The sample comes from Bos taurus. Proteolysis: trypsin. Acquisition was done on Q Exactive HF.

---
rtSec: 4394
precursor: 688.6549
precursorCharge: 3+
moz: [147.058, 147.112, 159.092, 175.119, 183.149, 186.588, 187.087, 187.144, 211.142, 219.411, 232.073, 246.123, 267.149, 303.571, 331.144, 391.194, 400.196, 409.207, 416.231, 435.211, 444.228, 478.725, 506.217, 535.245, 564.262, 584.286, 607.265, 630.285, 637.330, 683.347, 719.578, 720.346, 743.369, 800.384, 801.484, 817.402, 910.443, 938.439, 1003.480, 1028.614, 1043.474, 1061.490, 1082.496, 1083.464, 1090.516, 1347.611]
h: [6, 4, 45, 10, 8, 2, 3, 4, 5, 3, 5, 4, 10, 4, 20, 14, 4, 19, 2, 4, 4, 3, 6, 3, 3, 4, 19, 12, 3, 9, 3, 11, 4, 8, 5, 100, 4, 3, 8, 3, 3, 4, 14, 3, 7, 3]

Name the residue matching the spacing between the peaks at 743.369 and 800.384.
The residue mass of glycine (G) is 57.021, which matches the gap of 57.015.

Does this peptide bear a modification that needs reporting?
Yes. Present: propionamide on C1 and propionamide on C9.

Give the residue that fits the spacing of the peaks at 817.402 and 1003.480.
For a gap of 186.078, the match is tryptophan (W), with residue mass 186.079.

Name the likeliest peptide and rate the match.
C(pam)GVIGEIGC(pam)SWPLTDSER (prob. 99%)

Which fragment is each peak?
147.058 a1, 159.092 Imm-W, 175.119 y1, 183.149 internal-PL-CO, 211.142 internal-PL, 232.073 b2, 331.144 b3, 391.194 y3, 400.196 y7-H2O++, 409.207 y7++, 416.231 a4, 444.228 b4, 506.217 y4, 607.265 y5, 630.285 b6, 720.346 y6, 743.369 b7, 800.384 b8, 817.402 y7, 1003.480 y8, 1043.474 b10-H2O, 1061.490 b10, 1090.516 y9

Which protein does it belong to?
N-acetyltaurine hydrolase (PTER, A6QLJ8), residues 164 to 181.

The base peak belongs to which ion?
At m/z 817.402 the ion is y7, which denotes the last 7 residues (PLTDSER), charge 1+.

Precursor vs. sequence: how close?
The error is -1.1 ppm relative to the theoretical m/z of 688.6557.